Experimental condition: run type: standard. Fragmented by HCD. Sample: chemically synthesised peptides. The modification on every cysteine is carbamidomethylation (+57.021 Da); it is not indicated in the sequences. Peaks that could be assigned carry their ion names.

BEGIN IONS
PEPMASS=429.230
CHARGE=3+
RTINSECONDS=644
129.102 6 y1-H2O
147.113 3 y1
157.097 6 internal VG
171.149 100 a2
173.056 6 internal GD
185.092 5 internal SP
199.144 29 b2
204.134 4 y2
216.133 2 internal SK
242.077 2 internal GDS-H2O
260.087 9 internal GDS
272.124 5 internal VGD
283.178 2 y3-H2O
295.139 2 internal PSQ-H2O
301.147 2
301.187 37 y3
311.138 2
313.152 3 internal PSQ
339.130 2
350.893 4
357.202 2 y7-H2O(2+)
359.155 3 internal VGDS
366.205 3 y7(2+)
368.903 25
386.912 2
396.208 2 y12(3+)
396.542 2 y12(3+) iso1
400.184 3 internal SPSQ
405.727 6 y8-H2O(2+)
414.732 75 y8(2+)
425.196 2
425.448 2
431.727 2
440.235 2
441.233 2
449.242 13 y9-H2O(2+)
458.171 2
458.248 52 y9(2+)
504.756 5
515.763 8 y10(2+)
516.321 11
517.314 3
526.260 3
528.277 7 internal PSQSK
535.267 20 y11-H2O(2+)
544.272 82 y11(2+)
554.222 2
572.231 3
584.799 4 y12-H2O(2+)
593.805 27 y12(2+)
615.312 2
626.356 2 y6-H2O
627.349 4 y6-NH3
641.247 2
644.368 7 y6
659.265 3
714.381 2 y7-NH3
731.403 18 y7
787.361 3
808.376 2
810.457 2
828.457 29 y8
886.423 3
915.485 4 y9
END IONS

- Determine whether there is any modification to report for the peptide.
  Negative.

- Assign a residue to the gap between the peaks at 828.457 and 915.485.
  Delta = 87.028; match: serine (S) (residue mass 87.032).

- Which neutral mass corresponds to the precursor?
  First m/z − 1.00728, then × 3: 1284.668 Da.

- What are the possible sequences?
  VVGDSPSQSKPGK
Match probability: 0.99